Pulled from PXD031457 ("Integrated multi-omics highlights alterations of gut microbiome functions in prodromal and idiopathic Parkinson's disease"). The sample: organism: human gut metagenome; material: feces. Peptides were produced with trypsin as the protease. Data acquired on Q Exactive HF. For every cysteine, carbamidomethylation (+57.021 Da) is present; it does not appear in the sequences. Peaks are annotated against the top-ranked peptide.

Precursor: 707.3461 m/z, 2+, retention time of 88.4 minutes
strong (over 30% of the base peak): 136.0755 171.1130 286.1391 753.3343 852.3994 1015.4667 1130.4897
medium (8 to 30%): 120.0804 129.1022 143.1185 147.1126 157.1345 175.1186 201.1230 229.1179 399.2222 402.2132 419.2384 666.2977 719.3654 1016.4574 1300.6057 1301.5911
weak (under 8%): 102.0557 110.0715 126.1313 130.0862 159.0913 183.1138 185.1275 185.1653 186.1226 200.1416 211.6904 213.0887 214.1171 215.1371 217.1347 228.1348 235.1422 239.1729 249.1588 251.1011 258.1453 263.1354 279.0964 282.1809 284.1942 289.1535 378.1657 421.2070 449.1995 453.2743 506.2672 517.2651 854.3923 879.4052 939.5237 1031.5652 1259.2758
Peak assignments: 175.1186 y1 +R | 419.2384 y3 +PF | 506.2672 y4 +S | 666.2977 y5 +C | 753.3343 y6 +S | 852.3994 y7 +V | 1015.4667 y8 +Y | 1130.4897 y9 +D | 1300.6057 y11 +GL | 171.1130 b2 +IG | 284.1942 b3 +L | 399.2222 b4 +D | 402.2132 y3-NH3 | 143.1185 a2 | 201.1230 internal-LD-CO | 229.1179 internal-LD | 251.1011 internal-DY-CO | 279.0964 internal-DY | 286.1391 internal-GLD | 378.1657 internal-DYV | 449.1995 internal-GLDY | 120.0804 imm. F | 136.0755 imm. Y
Rank 1: IGLDYVSCSPFR (favoured); or LGLDYVSCSPFR (outside chance)
The I/L forms fit the peaks equally well.
Measured neutral mass: 1412.678 Da